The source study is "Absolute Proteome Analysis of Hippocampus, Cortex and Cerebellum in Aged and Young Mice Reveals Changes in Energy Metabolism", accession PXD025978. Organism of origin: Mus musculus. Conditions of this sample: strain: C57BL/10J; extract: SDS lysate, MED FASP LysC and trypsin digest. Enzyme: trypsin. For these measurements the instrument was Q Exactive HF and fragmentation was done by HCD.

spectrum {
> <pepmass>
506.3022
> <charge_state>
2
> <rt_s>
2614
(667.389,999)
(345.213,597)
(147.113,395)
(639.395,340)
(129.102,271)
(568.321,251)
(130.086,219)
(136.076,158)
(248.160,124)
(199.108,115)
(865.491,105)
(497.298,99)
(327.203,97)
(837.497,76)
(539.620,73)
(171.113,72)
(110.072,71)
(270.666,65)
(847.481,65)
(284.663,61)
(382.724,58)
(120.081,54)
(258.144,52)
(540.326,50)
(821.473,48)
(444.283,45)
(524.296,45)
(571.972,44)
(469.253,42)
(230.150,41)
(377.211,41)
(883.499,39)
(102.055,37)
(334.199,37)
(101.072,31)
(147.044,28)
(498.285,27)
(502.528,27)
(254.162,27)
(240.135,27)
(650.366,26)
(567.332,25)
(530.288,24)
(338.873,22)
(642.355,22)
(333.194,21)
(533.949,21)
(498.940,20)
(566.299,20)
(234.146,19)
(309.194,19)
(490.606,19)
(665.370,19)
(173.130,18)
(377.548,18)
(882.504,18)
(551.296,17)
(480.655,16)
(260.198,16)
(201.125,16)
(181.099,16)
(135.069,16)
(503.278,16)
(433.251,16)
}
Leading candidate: PRNTVVPTK (0.99)
Modifications: none
Molecular formula: C44H78N14O13
Error: +2.5 ppm
Explained intensity: 78%
Backbone bonds with an ion: 6 of 8
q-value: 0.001
From protein: Endoplasmic reticulum chaperone BiP (Hspa5, P20029)
Explained peaks: y1-H2O (129.102) | y1-NH3 (130.086) | y1 (147.113) | int. PT-CO (171.113) | int. TV-CO (173.130) | int. PT-H2O (181.099) | int. PT (199.108) | int. TV (201.125) | y2-H2O (230.150) | y2 (248.160) | b2 (254.162) | b5++ (284.663) | y3-H2O (327.203) | b6++ (334.199) | y3 (345.213) | b7++ (382.724) | b8++ (433.251) | y4 (444.283) | b4 (469.253) | precursor-H2O++ (497.298) | a5 (540.326) | b5-NH3 (551.296) | b5 (568.321) | a6 (639.395) | b6-NH3 (650.366) | b6 (667.389) | a8 (837.497) | b8-H2O (847.481) | b8 (865.491)